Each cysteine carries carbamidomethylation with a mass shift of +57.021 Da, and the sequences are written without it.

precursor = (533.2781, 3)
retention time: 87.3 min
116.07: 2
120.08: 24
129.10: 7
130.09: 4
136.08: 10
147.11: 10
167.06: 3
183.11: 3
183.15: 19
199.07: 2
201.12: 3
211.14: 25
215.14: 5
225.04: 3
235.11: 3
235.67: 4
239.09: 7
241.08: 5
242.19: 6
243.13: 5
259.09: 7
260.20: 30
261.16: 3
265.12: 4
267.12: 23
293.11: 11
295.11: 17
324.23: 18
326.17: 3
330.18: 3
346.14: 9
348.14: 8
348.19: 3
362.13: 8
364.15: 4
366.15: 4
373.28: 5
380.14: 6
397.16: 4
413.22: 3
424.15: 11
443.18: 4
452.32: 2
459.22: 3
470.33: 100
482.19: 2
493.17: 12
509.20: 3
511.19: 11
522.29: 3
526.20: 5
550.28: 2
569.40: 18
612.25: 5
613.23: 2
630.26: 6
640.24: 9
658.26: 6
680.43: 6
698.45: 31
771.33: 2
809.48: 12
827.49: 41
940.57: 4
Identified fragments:
120.08,imm F
129.10,y1-H2O
130.09,y1-NH3
136.08,imm Y
147.11,y1
183.15,PI-CO internal
211.14,PI internal
215.14,LE-CO internal
235.11,SF internal
235.67,y4^2
241.08,EE-H2O internal
242.19,y2-H2O
243.13,LE internal
259.09,EE internal
260.20,y2
261.16,FL internal
265.12,YE-CO internal
267.12,a2
293.11,YE internal
295.11,b2
324.23,PIL internal
326.17,EVP internal
330.18,SFL-H2O internal
346.14,ESF-H2O internal
348.19,SFL internal
362.13,YES-H2O internal
364.15,ESF internal
373.28,y3
380.14,YES internal
424.15,b3
452.32,y4-H2O
470.33,y4
493.17,b4-H2O
511.19,b4
569.40,y5
630.26,a5
640.24,b5-H2O
658.26,b5
680.43,y6-H2O
698.45,y6
771.33,b6
809.48,y7-H2O
827.49,y7
940.57,y8
Call: MYESFLEEVPILK
Confidence: very high
PTMs: none; Molecular formula: C75H116N14O22S; Precursor error: +1.0 ppm; Intensity explained: 88%; Cleavages seen: 11 of 12; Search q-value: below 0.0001; Source protein: cAMP-dependent protein kinase regulatory subunit (SMACR_03233, A0A8S9A2G6); Location: 251-263; Precursor neutral mass: 1596.812 Da; Residues the ladder does not order: M1-Y2

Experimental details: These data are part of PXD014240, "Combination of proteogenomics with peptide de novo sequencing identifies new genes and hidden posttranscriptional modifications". The analysed material came from Sordaria macrospora. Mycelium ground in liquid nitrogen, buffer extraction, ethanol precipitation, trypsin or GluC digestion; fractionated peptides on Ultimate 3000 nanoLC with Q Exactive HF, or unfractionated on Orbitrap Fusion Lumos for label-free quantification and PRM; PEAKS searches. Sample conditions: strain: R19027 (wild type); genotype: wild type; genome: PRJNA391581; material: mycelium; time: 7 days; medium: BMM liquid medium; method: trypsin digestion, pH 8. Digest: trypsin.